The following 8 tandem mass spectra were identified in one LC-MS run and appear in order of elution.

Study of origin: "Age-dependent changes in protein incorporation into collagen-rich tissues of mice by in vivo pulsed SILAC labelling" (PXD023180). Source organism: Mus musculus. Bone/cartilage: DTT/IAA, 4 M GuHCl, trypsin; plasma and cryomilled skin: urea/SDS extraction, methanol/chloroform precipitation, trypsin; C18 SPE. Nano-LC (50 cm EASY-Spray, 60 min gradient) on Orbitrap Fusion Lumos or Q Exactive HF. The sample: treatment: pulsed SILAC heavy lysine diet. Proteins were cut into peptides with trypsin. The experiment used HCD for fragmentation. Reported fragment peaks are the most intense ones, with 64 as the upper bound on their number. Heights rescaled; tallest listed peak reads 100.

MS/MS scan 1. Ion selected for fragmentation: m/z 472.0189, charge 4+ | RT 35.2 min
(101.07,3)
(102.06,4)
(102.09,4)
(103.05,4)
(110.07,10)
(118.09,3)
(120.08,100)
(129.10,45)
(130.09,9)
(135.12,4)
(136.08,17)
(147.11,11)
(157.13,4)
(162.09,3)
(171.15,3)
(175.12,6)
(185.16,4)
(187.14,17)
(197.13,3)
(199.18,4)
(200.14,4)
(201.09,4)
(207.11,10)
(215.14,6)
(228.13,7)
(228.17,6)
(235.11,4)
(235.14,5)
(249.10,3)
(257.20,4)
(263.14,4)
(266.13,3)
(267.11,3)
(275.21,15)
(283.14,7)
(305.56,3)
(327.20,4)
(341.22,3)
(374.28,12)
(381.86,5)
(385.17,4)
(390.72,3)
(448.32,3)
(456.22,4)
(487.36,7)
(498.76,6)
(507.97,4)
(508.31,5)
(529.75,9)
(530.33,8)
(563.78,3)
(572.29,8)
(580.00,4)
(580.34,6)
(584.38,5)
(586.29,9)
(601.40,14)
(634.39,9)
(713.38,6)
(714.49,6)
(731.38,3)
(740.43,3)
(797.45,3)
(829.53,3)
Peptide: FSEHQTKAEILNLVKK (prob. 99%)
PTMs: none; Formula: C85H141N23O25; Error: -0.2 ppm; Source protein: Collagen alpha-3(VI) chain (Col6a3, E9PWQ3); Order taken from the database: H4-E9
Identified fragments:
(101.07,3) immonium Q
(102.06,4) immonium E
(102.09,4) unassigned
(103.05,4) unassigned
(110.07,10) immonium H
(118.09,3) unassigned
(120.08,100) immonium F
(129.10,45) y1-H2O
(130.09,9) y1-NH3
(135.12,4) unassigned
(136.08,17) unassigned
(147.11,11) y1
(157.13,4) unassigned
(162.09,3) unassigned
(171.15,3) unassigned
(175.12,6) unassigned
(185.16,4) unassigned
(187.14,17) unassigned
(197.13,3) unassigned
(199.18,4) unassigned
(200.14,4) internal KA
(201.09,4) internal AE
(207.11,10) a2
(215.14,6) unassigned
(228.13,7) internal LN
(228.17,6) internal VK
(235.11,4) b2
(235.14,5) unassigned
(249.10,3) internal EH-H2O
(257.20,4) y2-H2O
(263.14,4) unassigned
(266.13,3) internal HQ
(267.11,3) internal EH
(275.21,15) y2
(283.14,7) unassigned
(305.56,3) unassigned
(327.20,4) internal NLV
(341.22,3) internal ILN
(374.28,12) y3
(381.86,5) unassigned
(385.17,4) unassigned
(390.72,3) unassigned
(448.32,3) unassigned
(456.22,4) b8-H2O++
(487.36,7) y4
(498.76,6) unassigned
(507.97,4) y13+++
(508.31,5) y13+++ iso1
(529.75,9) b9++
(530.33,8) unassigned
(563.78,3) unassigned
(572.29,8) unassigned
(580.00,4) y15+++
(580.34,6) y15+++ iso1
(584.38,5) y5-NH3
(586.29,9) b10++
(601.40,14) y5
(634.39,9) unassigned
(713.38,6) unassigned
(714.49,6) y6
(731.38,3) unassigned
(740.43,3) unassigned
(797.45,3) unassigned
(829.53,3) unassigned

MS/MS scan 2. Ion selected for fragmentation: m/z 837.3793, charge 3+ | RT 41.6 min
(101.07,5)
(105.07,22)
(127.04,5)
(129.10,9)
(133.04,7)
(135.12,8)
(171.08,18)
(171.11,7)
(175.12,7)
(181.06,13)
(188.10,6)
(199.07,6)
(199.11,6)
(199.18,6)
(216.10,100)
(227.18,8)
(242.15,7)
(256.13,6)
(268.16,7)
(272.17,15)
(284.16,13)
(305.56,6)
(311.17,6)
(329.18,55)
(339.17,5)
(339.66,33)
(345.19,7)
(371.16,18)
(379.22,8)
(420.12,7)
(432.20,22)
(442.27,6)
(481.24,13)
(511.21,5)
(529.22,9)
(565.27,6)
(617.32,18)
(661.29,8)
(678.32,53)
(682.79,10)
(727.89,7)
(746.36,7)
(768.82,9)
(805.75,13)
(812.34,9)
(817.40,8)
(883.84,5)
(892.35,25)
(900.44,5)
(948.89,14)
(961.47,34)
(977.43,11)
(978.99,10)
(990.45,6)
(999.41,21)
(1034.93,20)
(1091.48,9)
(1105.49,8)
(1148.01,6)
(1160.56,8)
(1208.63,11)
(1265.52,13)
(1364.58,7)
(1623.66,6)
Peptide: SQLLATLC[Carbamidomethyl]SGDVC[Carbamidomethyl]QC[Carbamidomethyl]AEGKC[Carbamidomethyl]PR (prob. 99%)
PTMs: carbamidomethylation on C8, carbamidomethylation on C13, carbamidomethylation on C15 and carbamidomethylation on C20; Formula: C99H168N32O36S4; Error: -0.8 ppm; Order taken from the database: S1-Q2, G10-D11, G18-K19
Identified fragments:
(101.07,5) immonium Q
(105.07,22) unassigned
(127.04,5) unassigned
(129.10,9) unassigned
(133.04,7) immonium C(cam)
(135.12,8) unassigned
(171.08,18) unassigned
(171.11,7) unassigned
(175.12,7) y1
(181.06,13) unassigned
(188.10,6) a2
(199.07,6) b2-NH3
(199.11,6) unassigned
(199.18,6) internal LL-CO
(216.10,100) b2
(227.18,8) internal LL
(242.15,7) internal QL
(256.13,6) unassigned
(268.16,7) unassigned
(272.17,15) y2
(284.16,13) unassigned
(305.56,6) unassigned
(311.17,6) b3-H2O
(329.18,55) b3
(339.17,5) unassigned
(339.66,33) unassigned
(345.19,7) unassigned
(371.16,18) unassigned
(379.22,8) unassigned
(420.12,7) internal C[Carbamidomethyl]SGD
(432.20,22) y3
(442.27,6) b4
(481.24,13) unassigned
(511.21,5) unassigned
(529.22,9) unassigned
(565.27,6) unassigned
(617.32,18) y5
(661.29,8) unassigned
(678.32,53) unassigned
(682.79,10) y11++
(727.89,7) unassigned
(746.36,7) y6
(768.82,9) y13++
(805.75,13) unassigned
(812.34,9) y14++
(817.40,8) y7
(883.84,5) y15-NH3++
(892.35,25) y15++
(900.44,5) unassigned
(948.89,14) y16++
(961.47,34) unassigned
(977.43,11) y8
(978.99,10) unassigned
(990.45,6) unassigned
(999.41,21) y17++
(1034.93,20) y18++
(1091.48,9) y19++
(1105.49,8) y9
(1148.01,6) y20++
(1160.56,8) unassigned
(1208.63,11) unassigned
(1265.52,13) y10
(1364.58,7) y11
(1623.66,6) y14

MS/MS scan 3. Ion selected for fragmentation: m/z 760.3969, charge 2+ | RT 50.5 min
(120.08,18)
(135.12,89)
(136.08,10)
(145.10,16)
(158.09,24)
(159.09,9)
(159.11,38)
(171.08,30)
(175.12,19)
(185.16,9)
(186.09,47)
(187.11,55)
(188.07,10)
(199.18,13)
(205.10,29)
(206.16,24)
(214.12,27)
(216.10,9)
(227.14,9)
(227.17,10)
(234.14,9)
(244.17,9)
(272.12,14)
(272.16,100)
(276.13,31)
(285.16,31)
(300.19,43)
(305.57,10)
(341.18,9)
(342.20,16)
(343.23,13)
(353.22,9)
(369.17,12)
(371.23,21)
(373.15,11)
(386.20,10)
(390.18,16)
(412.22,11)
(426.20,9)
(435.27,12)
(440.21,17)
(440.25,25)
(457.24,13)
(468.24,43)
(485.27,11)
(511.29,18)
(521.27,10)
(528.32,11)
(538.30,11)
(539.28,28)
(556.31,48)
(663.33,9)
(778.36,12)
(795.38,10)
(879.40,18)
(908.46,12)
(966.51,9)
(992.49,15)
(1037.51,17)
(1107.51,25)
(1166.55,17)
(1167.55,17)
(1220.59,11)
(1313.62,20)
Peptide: SVLLDLTDSNVESK (prob. 99%)
PTMs: none; Formula: C64H110N16O26; Error: +1.0 ppm; Source protein: CD109 antigen (Cd109, Q8R422); Order taken from the database: S1-V2, S9-E12, S13-K14
Identified fragments:
(120.08,18) unassigned
(135.12,89) unassigned
(136.08,10) unassigned
(145.10,16) unassigned
(158.09,24) unassigned
(159.09,9) unassigned
(159.11,38) a2
(171.08,30) unassigned
(175.12,19) unassigned
(185.16,9) unassigned
(186.09,47) unassigned
(187.11,55) b2
(188.07,10) unassigned
(199.18,13) unassigned
(205.10,29) unassigned
(206.16,24) unassigned
(214.12,27) unassigned
(216.10,9) unassigned
(227.14,9) unassigned
(227.17,10) unassigned
(234.14,9) y2
(244.17,9) unassigned
(272.12,14) unassigned
(272.16,100) unassigned
(276.13,31) unassigned
(285.16,31) unassigned
(300.19,43) b3
(305.57,10) unassigned
(341.18,9) unassigned
(342.20,16) unassigned
(343.23,13) unassigned
(353.22,9) unassigned
(369.17,12) unassigned
(371.23,21) unassigned
(373.15,11) unassigned
(386.20,10) unassigned
(390.18,16) unassigned
(412.22,11) unassigned
(426.20,9) unassigned
(435.27,12) unassigned
(440.21,17) unassigned
(440.25,25) unassigned
(457.24,13) unassigned
(468.24,43) unassigned
(485.27,11) unassigned
(511.29,18) unassigned
(521.27,10) unassigned
(528.32,11) unassigned
(538.30,11) unassigned
(539.28,28) unassigned
(556.31,48) unassigned
(663.33,9) y6
(778.36,12) y7
(795.38,10) unassigned
(879.40,18) y8
(908.46,12) unassigned
(966.51,9) unassigned
(992.49,15) y9
(1037.51,17) unassigned
(1107.51,25) y10
(1166.55,17) unassigned
(1167.55,17) unassigned
(1220.59,11) y11
(1313.62,20) unassigned

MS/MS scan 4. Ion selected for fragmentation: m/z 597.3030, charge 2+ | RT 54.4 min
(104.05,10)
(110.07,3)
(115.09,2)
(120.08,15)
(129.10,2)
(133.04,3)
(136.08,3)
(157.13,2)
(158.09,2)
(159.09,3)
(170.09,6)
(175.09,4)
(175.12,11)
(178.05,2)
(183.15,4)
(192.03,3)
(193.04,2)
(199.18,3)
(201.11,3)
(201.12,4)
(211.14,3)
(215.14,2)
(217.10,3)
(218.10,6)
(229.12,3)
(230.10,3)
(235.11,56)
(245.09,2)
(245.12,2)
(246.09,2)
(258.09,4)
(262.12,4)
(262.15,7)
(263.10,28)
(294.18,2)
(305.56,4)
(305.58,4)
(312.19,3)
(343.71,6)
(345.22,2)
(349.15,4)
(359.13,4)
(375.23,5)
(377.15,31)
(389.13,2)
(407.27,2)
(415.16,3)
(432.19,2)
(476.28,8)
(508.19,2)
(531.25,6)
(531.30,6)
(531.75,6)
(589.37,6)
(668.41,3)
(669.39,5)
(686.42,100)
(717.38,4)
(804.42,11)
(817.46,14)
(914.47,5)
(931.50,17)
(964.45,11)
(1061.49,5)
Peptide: DFNMPLTISR (prob. 99%)
PTMs: none; Formula: C52H84N14O16S; Error: +0.3 ppm; Source protein: LIM domain-binding protein 3 (Ldb3, Q9JKS4); Order taken from the database: D1-F2
Identified fragments:
(104.05,10) immonium M
(110.07,3) unassigned
(115.09,2) unassigned
(120.08,15) immonium F
(129.10,2) unassigned
(133.04,3) unassigned
(136.08,3) unassigned
(157.13,2) unassigned
(158.09,2) y1-NH3
(159.09,3) unassigned
(170.09,6) unassigned
(175.09,4) unassigned
(175.12,11) y1
(178.05,2) unassigned
(183.15,4) internal PL-CO
(192.03,3) unassigned
(193.04,2) unassigned
(199.18,3) unassigned
(201.11,3) unassigned
(201.12,4) internal IS
(211.14,3) internal PL
(215.14,2) internal LT
(217.10,3) unassigned
(218.10,6) internal NM-CO
(229.12,3) unassigned
(230.10,3) unassigned
(235.11,56) a2
(245.09,2) b2-H2O
(245.12,2) y2-NH3
(246.09,2) internal NM
(258.09,4) unassigned
(262.12,4) internal FN
(262.15,7) y2
(263.10,28) b2
(294.18,2) internal PLT-H2O
(305.56,4) unassigned
(305.58,4) unassigned
(312.19,3) internal PLT
(343.71,6) y6++
(345.22,2) unassigned
(349.15,4) a3
(359.13,4) b3-H2O
(375.23,5) y3
(377.15,31) b3
(389.13,2) unassigned
(407.27,2) unassigned
(415.16,3) unassigned
(432.19,2) unassigned
(476.28,8) y4
(508.19,2) b4
(531.25,6) unassigned
(531.30,6) unassigned
(531.75,6) unassigned
(589.37,6) y5
(668.41,3) y6-H2O
(669.39,5) y6-NH3
(686.42,100) y6
(717.38,4) unassigned
(804.42,11) unassigned
(817.46,14) y7
(914.47,5) y8-NH3
(931.50,17) y8
(964.45,11) unassigned
(1061.49,5) unassigned

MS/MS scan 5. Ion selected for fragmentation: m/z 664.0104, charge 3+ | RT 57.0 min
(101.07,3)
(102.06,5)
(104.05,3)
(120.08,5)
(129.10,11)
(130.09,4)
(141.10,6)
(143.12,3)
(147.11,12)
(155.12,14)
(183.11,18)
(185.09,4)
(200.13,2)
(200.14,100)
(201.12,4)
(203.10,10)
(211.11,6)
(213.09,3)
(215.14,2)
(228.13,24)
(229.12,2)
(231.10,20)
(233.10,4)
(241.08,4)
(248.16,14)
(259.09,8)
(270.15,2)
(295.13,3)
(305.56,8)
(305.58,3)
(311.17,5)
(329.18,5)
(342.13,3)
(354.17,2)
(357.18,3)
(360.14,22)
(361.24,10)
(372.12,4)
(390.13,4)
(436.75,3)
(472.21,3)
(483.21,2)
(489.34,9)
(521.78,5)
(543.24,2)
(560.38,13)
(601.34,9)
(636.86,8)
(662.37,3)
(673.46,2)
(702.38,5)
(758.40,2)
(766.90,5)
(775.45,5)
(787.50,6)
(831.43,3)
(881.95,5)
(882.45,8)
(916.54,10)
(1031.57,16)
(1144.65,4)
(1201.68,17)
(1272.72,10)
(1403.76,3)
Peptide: NLTEEMAGLDENIAKLTK (prob. 99%)
PTMs: none; Formula: C84H144N22O31S; Error: +0.3 ppm; Order taken from the database: N1-L2
Identified fragments:
(101.07,3) unassigned
(102.06,5) immonium E
(104.05,3) immonium M
(120.08,5) unassigned
(129.10,11) y1-H2O
(130.09,4) y1-NH3
(141.10,6) unassigned
(143.12,3) unassigned
(147.11,12) y1
(155.12,14) unassigned
(183.11,18) unassigned
(185.09,4) unassigned
(200.13,2) unassigned
(200.14,100) a2
(201.12,4) internal LD-CO
(203.10,10) internal TE-CO
(211.11,6) b2-NH3
(213.09,3) internal TE-H2O
(215.14,2) internal LT
(228.13,24) b2
(229.12,2) internal LD
(231.10,20) internal TE
(233.10,4) unassigned
(241.08,4) internal EE-H2O
(248.16,14) y2
(259.09,8) internal EE
(270.15,2) unassigned
(295.13,3) unassigned
(305.56,8) unassigned
(305.58,3) unassigned
(311.17,5) b3-H2O
(329.18,5) b3
(342.13,3) internal TEE-H2O
(354.17,2) unassigned
(357.18,3) internal ENI
(360.14,22) internal TEE
(361.24,10) y3
(372.12,4) internal EEM-H2O
(390.13,4) internal EEM
(436.75,3) unassigned
(472.21,3) internal LDEN
(483.21,2) unassigned
(489.34,9) y4
(521.78,5) unassigned
(543.24,2) unassigned
(560.38,13) y5
(601.34,9) y11++
(636.86,8) y12++
(662.37,3) unassigned
(673.46,2) y6
(702.38,5) y13++
(758.40,2) unassigned
(766.90,5) y14++
(775.45,5) unassigned
(787.50,6) y7
(831.43,3) y15++
(881.95,5) y16++
(882.45,8) y16++ iso1
(916.54,10) y8
(1031.57,16) y9
(1144.65,4) y10
(1201.68,17) y11
(1272.72,10) y12
(1403.76,3) y13

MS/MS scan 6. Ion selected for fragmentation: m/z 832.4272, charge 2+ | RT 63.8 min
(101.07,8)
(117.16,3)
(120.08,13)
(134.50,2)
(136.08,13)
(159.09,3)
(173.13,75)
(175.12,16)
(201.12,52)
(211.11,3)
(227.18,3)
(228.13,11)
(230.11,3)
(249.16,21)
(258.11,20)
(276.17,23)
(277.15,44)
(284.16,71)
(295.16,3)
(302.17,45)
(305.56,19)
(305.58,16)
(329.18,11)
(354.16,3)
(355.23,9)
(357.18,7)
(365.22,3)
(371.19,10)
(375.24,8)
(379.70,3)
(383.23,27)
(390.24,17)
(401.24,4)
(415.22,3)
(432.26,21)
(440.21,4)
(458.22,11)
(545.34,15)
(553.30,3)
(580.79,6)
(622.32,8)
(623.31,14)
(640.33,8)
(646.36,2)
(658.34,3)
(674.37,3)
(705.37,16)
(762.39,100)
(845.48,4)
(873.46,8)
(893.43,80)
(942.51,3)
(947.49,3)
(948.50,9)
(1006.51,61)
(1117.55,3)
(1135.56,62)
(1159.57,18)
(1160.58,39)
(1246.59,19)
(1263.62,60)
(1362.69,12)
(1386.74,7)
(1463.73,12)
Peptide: SITVQELMGC[Carbamidomethyl]LGVTR (prob. 99%)
PTMs: carbamidomethylation on C10; Formula: C69H122N20O23S2; Error: -2.1 ppm; Source protein: SPARC-related modular calcium-binding protein 2 (Smoc2, Q8CD91); Order taken from the database: S1-I2
Identified fragments:
(101.07,8) immonium Q
(117.16,3) unassigned
(120.08,13) unassigned
(134.50,2) unassigned
(136.08,13) unassigned
(159.09,3) unassigned
(173.13,75) a2
(175.12,16) y1
(201.12,52) b2
(211.11,3) unassigned
(227.18,3) unassigned
(228.13,11) internal VQ
(230.11,3) internal QE-CO
(249.16,21) unassigned
(258.11,20) internal QE
(276.17,23) y2
(277.15,44) unassigned
(284.16,71) b3-H2O
(295.16,3) unassigned
(302.17,45) b3
(305.56,19) unassigned
(305.58,16) unassigned
(329.18,11) internal TVQ
(354.16,3) unassigned
(355.23,9) unassigned
(357.18,7) internal VQE
(365.22,3) unassigned
(371.19,10) internal QEL
(375.24,8) y3
(379.70,3) unassigned
(383.23,27) b4-H2O
(390.24,17) unassigned
(401.24,4) b4
(415.22,3) unassigned
(432.26,21) y4
(440.21,4) unassigned
(458.22,11) internal TVQE
(545.34,15) y5
(553.30,3) unassigned
(580.79,6) unassigned
(622.32,8) unassigned
(623.31,14) y11-H2O++
(640.33,8) b6-H2O
(646.36,2) unassigned
(658.34,3) b6
(674.37,3) unassigned
(705.37,16) y6
(762.39,100) y7
(845.48,4) unassigned
(873.46,8) unassigned
(893.43,80) y8
(942.51,3) unassigned
(947.49,3) unassigned
(948.50,9) unassigned
(1006.51,61) y9
(1117.55,3) y10-H2O
(1135.56,62) y10
(1159.57,18) unassigned
(1160.58,39) unassigned
(1246.59,19) y11-NH3
(1263.62,60) y11
(1362.69,12) y12
(1386.74,7) unassigned
(1463.73,12) y13

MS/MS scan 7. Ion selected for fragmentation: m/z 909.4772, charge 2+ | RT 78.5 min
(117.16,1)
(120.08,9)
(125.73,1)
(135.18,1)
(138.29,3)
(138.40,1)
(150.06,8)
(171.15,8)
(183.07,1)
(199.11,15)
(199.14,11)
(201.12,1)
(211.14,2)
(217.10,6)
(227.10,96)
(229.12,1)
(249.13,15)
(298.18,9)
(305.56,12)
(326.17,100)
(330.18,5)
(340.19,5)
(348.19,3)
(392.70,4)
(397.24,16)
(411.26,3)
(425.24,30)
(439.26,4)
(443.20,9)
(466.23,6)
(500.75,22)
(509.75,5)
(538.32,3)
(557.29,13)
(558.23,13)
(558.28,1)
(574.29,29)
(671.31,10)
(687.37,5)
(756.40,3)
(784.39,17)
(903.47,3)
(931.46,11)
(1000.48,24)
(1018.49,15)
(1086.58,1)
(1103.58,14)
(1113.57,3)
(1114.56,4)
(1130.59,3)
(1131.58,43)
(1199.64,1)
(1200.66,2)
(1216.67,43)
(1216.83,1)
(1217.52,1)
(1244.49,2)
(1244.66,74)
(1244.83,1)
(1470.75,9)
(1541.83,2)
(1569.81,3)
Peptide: RGNDDLLFSIIPEVVM (prob. 99%)
PTMs: none; Formula: C81H132N20O25S; Error: +0.3 ppm; Source protein: Serine protease HTRA3 (Htra3, Q9D236); Order taken from the database: R1-D4, P12-E13
Identified fragments:
(117.16,1) unassigned
(120.08,9) immonium F
(125.73,1) unassigned
(135.18,1) unassigned
(138.29,3) unassigned
(138.40,1) unassigned
(150.06,8) y1
(171.15,8) internal VV-CO
(183.07,1) unassigned
(199.11,15) internal PE-CO
(199.14,11) internal VV
(201.12,1) internal SI
(211.14,2) internal IP
(217.10,6) unassigned
(227.10,96) internal PE
(229.12,1) internal DL
(249.13,15) y2
(298.18,9) unassigned
(305.56,12) unassigned
(326.17,100) internal PEV
(330.18,5) y3-H2O
(340.19,5) internal IPE
(348.19,3) y3
(392.70,4) unassigned
(397.24,16) unassigned
(411.26,3) internal SIIP
(425.24,30) internal PEVV
(439.26,4) internal IPEV
(443.20,9) b4
(466.23,6) b8++
(500.75,22) b9-H2O++
(509.75,5) b9++
(538.32,3) unassigned
(557.29,13) b10-H2O++
(558.23,13) b5
(558.28,1) unassigned
(574.29,29) y5
(671.31,10) b6
(687.37,5) y6
(756.40,3) a7
(784.39,17) b7
(903.47,3) a8
(931.46,11) b8
(1000.48,24) b9-H2O
(1018.49,15) b9
(1086.58,1) unassigned
(1103.58,14) a10
(1113.57,3) b10-H2O
(1114.56,4) b10-H2O iso1
(1130.59,3) unassigned
(1131.58,43) b10
(1199.64,1) unassigned
(1200.66,2) unassigned
(1216.67,43) a11
(1216.83,1) unassigned
(1217.52,1) unassigned
(1244.49,2) unassigned
(1244.66,74) b11
(1244.83,1) unassigned
(1470.75,9) b13
(1541.83,2) a14
(1569.81,3) b14

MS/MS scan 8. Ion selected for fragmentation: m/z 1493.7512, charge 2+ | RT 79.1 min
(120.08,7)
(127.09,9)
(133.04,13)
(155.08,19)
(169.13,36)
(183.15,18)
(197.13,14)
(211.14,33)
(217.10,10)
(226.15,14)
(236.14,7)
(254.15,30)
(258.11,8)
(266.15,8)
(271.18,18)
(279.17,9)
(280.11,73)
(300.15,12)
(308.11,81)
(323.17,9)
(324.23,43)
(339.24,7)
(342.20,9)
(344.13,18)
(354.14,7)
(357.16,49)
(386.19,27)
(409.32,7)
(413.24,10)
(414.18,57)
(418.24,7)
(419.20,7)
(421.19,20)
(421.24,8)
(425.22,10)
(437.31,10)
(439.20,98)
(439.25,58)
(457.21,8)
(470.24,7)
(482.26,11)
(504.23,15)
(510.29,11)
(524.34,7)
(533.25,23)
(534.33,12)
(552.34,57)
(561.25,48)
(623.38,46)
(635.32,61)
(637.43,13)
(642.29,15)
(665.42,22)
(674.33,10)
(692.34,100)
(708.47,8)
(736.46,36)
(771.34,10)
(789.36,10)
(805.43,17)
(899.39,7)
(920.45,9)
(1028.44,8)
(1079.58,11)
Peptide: LPIIDIAPMDIGGAEQEFGVDIGPVC[Carbamidomethyl]FL (prob. 90%)
PTMs: carbamidomethylation on C26; Formula: C136H212N30O41S2; Error: +0.4 ppm; Source protein: Collagen alpha-1(II) chain (Col2a1, P28481); Order taken from the database: L1-P2, P8-D10, I11-V20, P24-V25, F27-L28
Identified fragments:
(120.08,7) immonium F
(127.09,9) unassigned
(133.04,13) immonium C(cam)
(155.08,19) unassigned
(169.13,36) unassigned
(183.15,18) a2
(197.13,14) unassigned
(211.14,33) b2
(217.10,10) unassigned
(226.15,14) unassigned
(236.14,7) unassigned
(254.15,30) internal GPV
(258.11,8) internal GAE
(266.15,8) unassigned
(271.18,18) unassigned
(279.17,9) y2
(280.11,73) unassigned
(300.15,12) internal DIA
(308.11,81) unassigned
(323.17,9) unassigned
(324.23,43) b3
(339.24,7) unassigned
(342.20,9) internal IID
(344.13,18) internal PMD
(354.14,7) unassigned
(357.16,49) internal PVC[Carbamidomethyl]
(386.19,27) unassigned
(409.32,7) a4
(413.24,10) unassigned
(414.18,57) internal GPVC[Carbamidomethyl]
(418.24,7) unassigned
(419.20,7) unassigned
(421.19,20) y3-H2O
(421.24,8) unassigned
(425.22,10) unassigned
(437.31,10) b4
(439.20,98) y3
(439.25,58) internal PIID
(457.21,8) internal PMDI
(470.24,7) unassigned
(482.26,11) unassigned
(504.23,15) internal PVC[Carbamidomethyl]F
(510.29,11) unassigned
(524.34,7) a5
(533.25,23) unassigned
(534.33,12) b5-H2O
(552.34,57) b5
(561.25,48) unassigned
(623.38,46) internal PIIDIA
(635.32,61) y5
(637.43,13) a6
(642.29,15) unassigned
(665.42,22) b6
(674.33,10) unassigned
(692.34,100) y6
(708.47,8) a7
(736.46,36) b7
(771.34,10) unassigned
(789.36,10) unassigned
(805.43,17) y7
(899.39,7) unassigned
(920.45,9) y8
(1028.44,8) unassigned
(1079.58,11) b10